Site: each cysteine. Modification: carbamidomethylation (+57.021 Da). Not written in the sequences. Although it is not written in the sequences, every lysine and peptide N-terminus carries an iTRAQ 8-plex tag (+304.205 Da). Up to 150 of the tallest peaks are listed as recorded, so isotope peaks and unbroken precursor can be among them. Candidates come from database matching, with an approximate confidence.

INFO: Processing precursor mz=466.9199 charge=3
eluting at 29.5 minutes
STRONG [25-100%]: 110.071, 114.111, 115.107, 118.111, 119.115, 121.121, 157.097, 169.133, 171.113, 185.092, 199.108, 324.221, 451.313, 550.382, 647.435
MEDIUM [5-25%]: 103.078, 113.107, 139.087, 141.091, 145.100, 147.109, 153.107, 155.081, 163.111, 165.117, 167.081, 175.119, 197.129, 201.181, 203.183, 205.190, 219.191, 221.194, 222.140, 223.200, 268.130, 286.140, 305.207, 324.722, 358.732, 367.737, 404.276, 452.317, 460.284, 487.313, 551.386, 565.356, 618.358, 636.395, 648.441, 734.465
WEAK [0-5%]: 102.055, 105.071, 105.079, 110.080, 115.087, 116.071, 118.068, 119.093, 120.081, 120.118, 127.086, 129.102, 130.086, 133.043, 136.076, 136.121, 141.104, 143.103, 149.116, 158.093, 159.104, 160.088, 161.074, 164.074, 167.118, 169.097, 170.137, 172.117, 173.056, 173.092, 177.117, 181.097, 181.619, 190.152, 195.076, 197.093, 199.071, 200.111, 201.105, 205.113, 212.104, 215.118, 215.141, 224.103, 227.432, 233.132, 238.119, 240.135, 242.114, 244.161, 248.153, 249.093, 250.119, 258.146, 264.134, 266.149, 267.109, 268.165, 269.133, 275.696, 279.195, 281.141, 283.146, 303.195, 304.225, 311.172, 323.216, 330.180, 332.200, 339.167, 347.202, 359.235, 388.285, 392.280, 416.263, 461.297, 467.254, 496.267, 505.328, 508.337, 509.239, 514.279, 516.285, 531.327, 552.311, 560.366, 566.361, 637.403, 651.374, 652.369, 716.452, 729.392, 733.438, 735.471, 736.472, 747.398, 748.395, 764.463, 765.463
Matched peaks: 175.12 (y1 +R), 347.20 (y3 +TA), 460.28 (y4 +L), 531.33 (y5 +A), 618.36 (y6 +S), 747.40 (y7 +E), 404.28 (b1 +V), 505.33 (b2 +T), 652.37 (b3 +M[Oxidation]), 158.09 (y1-NH3), 330.18 (y3-NH3), 729.39 (y7-H2O), 487.31 (b2-H2O), 102.06 (imm E), 113.11 (tag reporter), 114.11 (tag reporter), 115.11 (tag reporter), 118.11 (tag reporter), 119.12 (tag reporter), 120.12 (tag reporter), 121.12 (tag reporter), 748.40 (y7 13C)
Ranked matches:
* VTM[Oxidation]ESALTAR, 0.90
Modifications: oxidation on M3
Molecular formula: C51[13C]7H103N16[15N]O20S
Calculated mass: 1397.7491 Da
Backbone bonds with an ion: 8 of 9
Observed mass: 1397.738 Da

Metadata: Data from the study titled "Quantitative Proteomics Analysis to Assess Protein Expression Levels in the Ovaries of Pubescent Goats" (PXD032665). Organism: Capra hircus. The sample: strain: Anhui white goat; material: ovary; itraq mix: prepubertal and pubertal ovaries. Proteins were cut into peptides with trypsin. Note that the instrument was Q Exactive HF.